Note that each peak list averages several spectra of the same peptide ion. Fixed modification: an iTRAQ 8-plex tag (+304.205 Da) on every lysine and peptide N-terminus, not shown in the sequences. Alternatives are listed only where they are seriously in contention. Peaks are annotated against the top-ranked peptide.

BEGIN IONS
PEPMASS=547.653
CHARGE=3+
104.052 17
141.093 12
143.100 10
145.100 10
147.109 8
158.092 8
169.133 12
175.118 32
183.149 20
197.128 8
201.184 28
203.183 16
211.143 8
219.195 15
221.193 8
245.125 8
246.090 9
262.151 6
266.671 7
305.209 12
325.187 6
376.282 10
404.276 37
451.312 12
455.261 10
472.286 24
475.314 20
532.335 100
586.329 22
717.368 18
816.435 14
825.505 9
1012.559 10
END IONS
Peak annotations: 175.12 (y1 +R) | 262.15 (y2 +S) | 472.29 (y4 +PI) | 586.33 (y5 +N) | 717.37 (y6 +M) | 816.44 (y7 +V) | 1012.56 (y9 +PV) | 404.28 (b1 +V) | 475.31 (b2 +A) | 532.34 (b3 +G) | 825.51 (b6 +PPV) | 158.09 (y1-17) | 245.13 (y2-17) | 455.26 (y4-17) | 376.28 (a1) | 169.13 (int(PV-28)) | 183.15 (int(PI-28)) | 197.13 (int(PV)) | 211.14 (int(PI)) | 246.09 (int(MN)) | 325.19 (int(NPI)) | 104.05 (M immonium) | 305.21 (whole tag)
Best candidate: VAGPPVVMNPISR 99%
Calculated mass: 1639.9387 Da
Share of listed intensity explained: 77%
Cleavages seen: 10 of 12
Order not shown by the fragments: P5-V6, P10-I11

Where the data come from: Derived from Arabidopsis thaliana. Fragmentation technique: HCD.